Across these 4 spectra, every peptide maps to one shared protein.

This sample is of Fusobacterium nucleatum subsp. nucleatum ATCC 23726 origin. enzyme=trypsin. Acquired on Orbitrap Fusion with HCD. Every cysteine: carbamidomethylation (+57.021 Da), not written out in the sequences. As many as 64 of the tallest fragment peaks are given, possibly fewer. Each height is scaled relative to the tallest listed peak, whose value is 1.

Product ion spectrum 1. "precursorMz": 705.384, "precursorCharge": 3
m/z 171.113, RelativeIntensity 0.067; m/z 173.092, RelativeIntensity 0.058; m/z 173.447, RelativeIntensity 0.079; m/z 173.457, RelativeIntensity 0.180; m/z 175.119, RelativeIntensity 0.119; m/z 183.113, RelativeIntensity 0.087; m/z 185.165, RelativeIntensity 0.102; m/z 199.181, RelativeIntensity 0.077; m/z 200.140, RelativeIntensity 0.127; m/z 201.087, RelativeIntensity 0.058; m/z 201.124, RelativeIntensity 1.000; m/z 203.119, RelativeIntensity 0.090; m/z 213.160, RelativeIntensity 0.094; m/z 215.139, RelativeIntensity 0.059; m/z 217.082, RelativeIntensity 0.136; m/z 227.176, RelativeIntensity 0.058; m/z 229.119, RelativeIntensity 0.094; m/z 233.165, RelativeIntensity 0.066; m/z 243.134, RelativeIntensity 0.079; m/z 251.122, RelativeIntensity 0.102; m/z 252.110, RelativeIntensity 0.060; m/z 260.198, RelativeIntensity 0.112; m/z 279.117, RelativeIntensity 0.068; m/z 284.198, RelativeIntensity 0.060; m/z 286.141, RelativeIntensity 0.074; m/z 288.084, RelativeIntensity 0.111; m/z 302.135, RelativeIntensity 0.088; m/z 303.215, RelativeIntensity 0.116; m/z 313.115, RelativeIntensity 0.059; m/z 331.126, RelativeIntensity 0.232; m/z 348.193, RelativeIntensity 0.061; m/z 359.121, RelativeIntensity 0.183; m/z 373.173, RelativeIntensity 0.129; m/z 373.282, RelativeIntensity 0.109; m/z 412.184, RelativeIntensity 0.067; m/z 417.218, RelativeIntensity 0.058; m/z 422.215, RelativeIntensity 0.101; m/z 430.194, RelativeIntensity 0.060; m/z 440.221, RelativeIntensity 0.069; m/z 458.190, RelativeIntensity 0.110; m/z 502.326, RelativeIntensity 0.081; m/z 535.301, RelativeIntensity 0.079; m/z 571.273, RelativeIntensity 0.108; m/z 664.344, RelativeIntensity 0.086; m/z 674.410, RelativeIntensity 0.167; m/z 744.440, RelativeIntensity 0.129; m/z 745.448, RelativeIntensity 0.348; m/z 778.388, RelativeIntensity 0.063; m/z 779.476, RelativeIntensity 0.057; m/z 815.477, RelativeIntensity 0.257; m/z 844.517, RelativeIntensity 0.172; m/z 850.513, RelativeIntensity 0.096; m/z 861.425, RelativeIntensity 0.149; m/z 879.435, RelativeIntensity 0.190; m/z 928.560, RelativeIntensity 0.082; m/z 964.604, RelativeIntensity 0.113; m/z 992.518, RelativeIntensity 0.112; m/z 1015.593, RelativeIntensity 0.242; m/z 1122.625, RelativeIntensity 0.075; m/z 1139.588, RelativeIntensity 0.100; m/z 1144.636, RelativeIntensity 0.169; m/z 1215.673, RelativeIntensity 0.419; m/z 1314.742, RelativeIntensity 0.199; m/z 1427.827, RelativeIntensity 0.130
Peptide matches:
  GIHNLENTLFMVATAEILK | 99%
Fragment matches: 260.20 y(2), 373.28 y(3), 502.33 y(4), 674.41 y(6), 745.45 y(7), 844.52 y(8), 1122.63 y(10), 171.11 b(2), 422.22 b(4), 535.30 b(5), 664.34 b(6), 778.39 b(7), 879.44 b(8), 440.22 b(8)++, 992.52 b(9), 1139.59 b(10), 861.43 b(8)-H2O, 302.14 int(TAE), 373.17 int(ATAE)
Another precursor seems to contribute: DLNGDAVLVAESIAAQIEKR (3+), giving 175.12 y(1), 229.12 b(2), 303.22 y(2), 744.44 y(6), 815.48 y(7), 928.56 y(8), 1015.59 y(9), 1144.64 y(10), 1215.67 y(11), 1314.74 y(12), 1427.83 y(13)

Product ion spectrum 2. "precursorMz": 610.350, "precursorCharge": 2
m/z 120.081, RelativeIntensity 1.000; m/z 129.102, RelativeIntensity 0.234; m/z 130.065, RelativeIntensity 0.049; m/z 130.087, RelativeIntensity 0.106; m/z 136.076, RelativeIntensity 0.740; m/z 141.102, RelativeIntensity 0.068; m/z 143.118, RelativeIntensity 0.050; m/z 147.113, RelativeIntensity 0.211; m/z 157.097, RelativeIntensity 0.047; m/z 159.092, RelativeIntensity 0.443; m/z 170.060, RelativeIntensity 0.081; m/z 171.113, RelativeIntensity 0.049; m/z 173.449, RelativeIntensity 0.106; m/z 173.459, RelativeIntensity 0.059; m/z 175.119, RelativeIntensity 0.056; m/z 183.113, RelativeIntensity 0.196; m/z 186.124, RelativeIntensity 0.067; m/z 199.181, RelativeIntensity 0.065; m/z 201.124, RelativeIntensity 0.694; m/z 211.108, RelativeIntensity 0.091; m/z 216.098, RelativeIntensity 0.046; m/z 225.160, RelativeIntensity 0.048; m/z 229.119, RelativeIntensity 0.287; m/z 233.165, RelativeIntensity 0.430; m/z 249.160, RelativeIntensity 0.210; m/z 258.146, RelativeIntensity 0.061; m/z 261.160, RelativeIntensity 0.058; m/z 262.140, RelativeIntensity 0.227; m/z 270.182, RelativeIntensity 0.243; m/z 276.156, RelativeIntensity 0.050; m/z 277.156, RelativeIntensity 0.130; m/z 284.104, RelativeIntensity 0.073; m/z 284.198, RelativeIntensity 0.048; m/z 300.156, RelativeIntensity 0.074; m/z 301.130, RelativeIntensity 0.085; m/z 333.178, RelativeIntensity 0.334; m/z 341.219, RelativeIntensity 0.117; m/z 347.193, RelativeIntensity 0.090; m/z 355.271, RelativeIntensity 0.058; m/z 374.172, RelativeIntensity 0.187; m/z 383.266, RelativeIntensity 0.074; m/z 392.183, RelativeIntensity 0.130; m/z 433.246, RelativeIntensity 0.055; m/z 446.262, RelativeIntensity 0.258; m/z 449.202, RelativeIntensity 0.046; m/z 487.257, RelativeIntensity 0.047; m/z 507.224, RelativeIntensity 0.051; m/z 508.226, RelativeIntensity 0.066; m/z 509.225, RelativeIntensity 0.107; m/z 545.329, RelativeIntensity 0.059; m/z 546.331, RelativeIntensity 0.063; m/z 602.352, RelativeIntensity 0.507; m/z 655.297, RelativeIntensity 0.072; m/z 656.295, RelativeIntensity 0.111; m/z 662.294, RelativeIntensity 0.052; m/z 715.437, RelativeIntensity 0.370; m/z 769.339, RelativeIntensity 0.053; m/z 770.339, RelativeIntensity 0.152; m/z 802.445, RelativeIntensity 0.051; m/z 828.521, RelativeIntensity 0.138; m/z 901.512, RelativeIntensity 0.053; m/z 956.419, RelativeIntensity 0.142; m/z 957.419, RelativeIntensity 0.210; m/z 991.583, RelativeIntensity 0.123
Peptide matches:
  EVYLIGVIADK | 99%
Fragment matches: 147.11 y(1), 262.14 y(2), 333.18 y(3), 446.26 y(4), 545.33 y(5), 602.35 y(6), 715.44 y(7), 828.52 y(8), 991.58 y(9), 229.12 b(2), 392.18 b(3), 129.10 y(1)-H2O, 130.09 y(1)-NH3, 211.11 b(2)-H2O, 374.17 b(3)-H2O, 487.26 b(4)-H2O, 201.12 a(2), 143.12 int(IG-CO), 157.10 int(GV), 171.11 int(IG), 249.16 int(YL-CO), 270.18 int(IGV), 277.16 int(YL), 284.20 int(LIG), 300.16 int(IAD), 341.22 int(GVIA), 383.27 int(LIGV), 136.08 Imm-Y

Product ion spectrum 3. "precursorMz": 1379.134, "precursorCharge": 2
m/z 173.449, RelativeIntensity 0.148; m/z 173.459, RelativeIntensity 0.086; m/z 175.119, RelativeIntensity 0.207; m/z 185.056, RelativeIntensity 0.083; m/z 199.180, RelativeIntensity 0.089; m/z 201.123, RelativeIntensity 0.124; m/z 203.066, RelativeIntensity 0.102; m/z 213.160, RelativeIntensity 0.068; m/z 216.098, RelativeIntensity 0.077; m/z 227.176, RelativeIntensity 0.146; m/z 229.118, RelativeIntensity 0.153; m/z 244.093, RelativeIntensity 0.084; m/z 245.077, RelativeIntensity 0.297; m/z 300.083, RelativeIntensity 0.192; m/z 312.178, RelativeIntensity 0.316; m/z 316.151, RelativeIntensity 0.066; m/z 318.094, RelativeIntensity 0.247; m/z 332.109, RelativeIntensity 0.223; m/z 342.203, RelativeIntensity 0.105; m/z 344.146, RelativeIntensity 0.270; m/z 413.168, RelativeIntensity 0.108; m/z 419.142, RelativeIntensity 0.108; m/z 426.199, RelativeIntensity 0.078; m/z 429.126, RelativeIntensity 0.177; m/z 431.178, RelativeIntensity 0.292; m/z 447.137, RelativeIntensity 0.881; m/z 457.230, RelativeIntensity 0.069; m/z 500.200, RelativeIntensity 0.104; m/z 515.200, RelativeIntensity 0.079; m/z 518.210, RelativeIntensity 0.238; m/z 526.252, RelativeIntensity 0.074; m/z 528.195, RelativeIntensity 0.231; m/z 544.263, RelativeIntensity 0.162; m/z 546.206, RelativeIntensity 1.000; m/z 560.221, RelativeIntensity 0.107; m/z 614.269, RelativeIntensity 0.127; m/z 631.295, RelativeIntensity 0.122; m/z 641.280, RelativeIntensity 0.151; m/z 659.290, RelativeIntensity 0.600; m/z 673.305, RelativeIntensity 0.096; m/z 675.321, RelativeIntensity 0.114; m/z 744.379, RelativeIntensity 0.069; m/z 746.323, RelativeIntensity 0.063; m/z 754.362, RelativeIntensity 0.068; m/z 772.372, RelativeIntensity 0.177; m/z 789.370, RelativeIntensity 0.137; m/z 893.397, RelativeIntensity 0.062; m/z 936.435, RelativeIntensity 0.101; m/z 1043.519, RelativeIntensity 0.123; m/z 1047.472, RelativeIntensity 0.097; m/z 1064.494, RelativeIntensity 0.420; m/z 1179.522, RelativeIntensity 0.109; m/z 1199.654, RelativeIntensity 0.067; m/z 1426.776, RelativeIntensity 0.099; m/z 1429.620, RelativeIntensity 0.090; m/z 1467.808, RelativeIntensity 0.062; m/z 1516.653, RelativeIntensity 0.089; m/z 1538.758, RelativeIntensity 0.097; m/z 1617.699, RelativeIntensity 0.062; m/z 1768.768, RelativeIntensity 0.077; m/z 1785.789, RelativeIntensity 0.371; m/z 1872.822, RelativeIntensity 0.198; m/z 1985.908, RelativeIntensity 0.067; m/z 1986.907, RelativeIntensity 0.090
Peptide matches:
  DSDEVILLSPATSSYDQFNSFEHR | 99%
Fragment matches: 175.12 y(1), 312.18 y(2), 675.32 y(5), 789.37 y(6), 936.44 y(7), 1064.49 y(8), 1179.52 y(9), 1429.62 y(11), 1516.65 y(12), 1617.70 y(13), 1785.79 y(15), 893.40 y(15)++, 1872.82 y(16), 1985.91 y(17), 203.07 b(2), 318.09 b(3), 447.14 b(4), 546.21 b(5), 659.29 b(6), 772.37 b(7), 1047.47 y(8)-NH3, 1768.77 y(15)-NH3, 185.06 b(2)-H2O, 300.08 b(3)-H2O, 429.13 b(4)-H2O, 528.20 b(5)-H2O, 641.28 b(6)-H2O, 754.36 b(7)-H2O, 419.14 a(4), 518.21 a(5), 631.30 a(6), 744.38 a(7), 199.18 int(IL-CO), 201.12 int(LS), 213.16 int(VI), 216.10 int(DQ-CO), 227.18 int(IL), 229.12 int(EV), 244.09 int(DQ), 245.08 int(DE), 332.11 int(SDE), 342.20 int(EVI), 344.15 int(DEV), 431.18 int(SDEV), 457.23 int(DEVI), 1986.91 y(17) M+1

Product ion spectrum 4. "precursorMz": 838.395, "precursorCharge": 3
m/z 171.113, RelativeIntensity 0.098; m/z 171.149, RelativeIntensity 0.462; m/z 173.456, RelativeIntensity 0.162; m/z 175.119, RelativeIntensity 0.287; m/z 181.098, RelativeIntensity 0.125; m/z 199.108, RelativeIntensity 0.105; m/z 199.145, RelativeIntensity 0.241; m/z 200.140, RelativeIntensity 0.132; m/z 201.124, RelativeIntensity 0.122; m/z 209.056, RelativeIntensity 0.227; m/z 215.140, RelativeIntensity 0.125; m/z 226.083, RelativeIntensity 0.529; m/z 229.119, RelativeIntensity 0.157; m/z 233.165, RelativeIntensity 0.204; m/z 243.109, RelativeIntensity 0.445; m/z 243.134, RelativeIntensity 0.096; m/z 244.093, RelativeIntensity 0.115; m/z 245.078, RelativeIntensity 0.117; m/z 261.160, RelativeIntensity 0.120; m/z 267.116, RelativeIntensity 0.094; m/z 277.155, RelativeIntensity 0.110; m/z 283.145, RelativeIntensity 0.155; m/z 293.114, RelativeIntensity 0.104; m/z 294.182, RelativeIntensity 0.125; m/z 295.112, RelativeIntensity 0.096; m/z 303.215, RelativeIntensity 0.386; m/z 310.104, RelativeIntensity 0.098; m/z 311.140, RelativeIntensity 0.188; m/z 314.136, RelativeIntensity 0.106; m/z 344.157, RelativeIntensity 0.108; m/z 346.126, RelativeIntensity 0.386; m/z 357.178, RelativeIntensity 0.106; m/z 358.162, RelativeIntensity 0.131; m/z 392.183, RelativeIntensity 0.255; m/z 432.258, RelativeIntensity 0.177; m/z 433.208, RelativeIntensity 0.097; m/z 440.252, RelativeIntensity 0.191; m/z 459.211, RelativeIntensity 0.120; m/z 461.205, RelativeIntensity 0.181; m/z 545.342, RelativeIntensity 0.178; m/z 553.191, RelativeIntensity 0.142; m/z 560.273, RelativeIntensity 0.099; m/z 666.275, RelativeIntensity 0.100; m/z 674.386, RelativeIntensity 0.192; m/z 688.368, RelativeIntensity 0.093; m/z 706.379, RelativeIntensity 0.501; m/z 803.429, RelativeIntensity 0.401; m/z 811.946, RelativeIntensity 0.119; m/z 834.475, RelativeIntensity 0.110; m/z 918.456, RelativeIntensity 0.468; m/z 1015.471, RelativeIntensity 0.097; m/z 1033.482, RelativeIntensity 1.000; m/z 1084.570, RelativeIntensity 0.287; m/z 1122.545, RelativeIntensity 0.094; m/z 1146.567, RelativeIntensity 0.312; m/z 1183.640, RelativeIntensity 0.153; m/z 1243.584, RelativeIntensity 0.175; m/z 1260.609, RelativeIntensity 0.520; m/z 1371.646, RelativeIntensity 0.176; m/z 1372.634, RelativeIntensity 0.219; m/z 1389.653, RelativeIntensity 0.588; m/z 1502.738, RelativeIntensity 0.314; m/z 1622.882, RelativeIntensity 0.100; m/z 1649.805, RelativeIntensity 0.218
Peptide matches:
  NQTEDLYFIENIDDEEIEKR | 99%
Fragment matches: 175.12 y(1), 303.22 y(2), 432.26 y(3), 545.34 y(4), 674.39 y(5), 803.43 y(6), 918.46 y(7), 1033.48 y(8), 1146.57 y(9), 1260.61 y(10), 1389.65 y(11), 1502.74 y(12), 1649.81 y(13), 243.11 b(2), 344.16 b(3), 1015.47 y(8)-H2O, 1243.58 y(10)-NH3, 1371.65 y(11)-H2O, 1372.63 y(11)-NH3, 226.08 b(2)-NH3, 201.12 int(DL-CO), 215.14 int(IE-CO), 229.12 int(DL), 233.17 int(FI-CO), 243.13 int(IE), 244.09 int(EN), 245.08 int(ED), 261.16 int(FI), 277.16 int(LY), 283.15 int(YF-CO), 311.14 int(YF), 346.13 int(TED), 357.18 int(IEN), 358.16 int(EDL), 392.18 int(DLY), 459.21 int(TEDL)

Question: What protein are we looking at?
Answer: UDP-N-acetylmuramoylalanine--D-glutamate ligase (murD, Q8RDQ1).

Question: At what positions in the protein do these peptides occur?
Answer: NQTEDLYFIENIDDEEIEKR (192-211), GIHNLENTLFMVATAEILK (254-272), EVYLIGVIADK (351-361), DSDEVILLSPATSSYDQFNSFEHR (396-419).

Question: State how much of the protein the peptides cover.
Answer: A total of 74 of 432 residues (17%).